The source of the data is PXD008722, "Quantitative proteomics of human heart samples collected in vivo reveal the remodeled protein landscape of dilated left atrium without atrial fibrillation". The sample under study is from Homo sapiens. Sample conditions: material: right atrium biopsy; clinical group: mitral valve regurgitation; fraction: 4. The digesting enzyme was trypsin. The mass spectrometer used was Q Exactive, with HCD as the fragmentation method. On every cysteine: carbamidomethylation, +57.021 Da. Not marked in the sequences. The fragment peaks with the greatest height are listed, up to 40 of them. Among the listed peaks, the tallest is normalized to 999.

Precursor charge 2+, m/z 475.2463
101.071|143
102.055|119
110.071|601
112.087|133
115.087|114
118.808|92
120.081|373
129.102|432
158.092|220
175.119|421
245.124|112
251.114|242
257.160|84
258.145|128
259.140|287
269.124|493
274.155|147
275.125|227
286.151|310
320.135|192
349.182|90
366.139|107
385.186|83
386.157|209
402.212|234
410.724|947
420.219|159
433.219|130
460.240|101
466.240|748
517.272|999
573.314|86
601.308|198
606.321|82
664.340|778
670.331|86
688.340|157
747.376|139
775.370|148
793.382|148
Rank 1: ERFPASSR
Confidence in the match: 0.99
Calculated mass: 948.4777 Da
Explained intensity: 70%
Bond coverage: 7 of 7
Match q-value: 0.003
Taxon: Homo sapiens
Measured neutral mass: 948.478 Da
Peptide ends: one end was not made by the enzyme
Residues the ladder does not order: none
Assigned peaks:
a1: 102.055
R-NH3 immonium: 112.087
F immonium: 120.081
y1-NH3: 158.092
y1: 175.119
y2-NH3: 245.124
y5^2+: 259.140
b2-NH3: 269.124
b2: 286.151
y3: 349.182
y4-H2O: 402.212
y7^2+: 410.724
y4: 420.219
b3: 433.219
p-H2O^2+: 466.240
y5: 517.272
a5: 573.314
b5: 601.308
y6: 664.340
b6-H2O: 670.331
b6: 688.340
a7: 747.376
b7: 775.370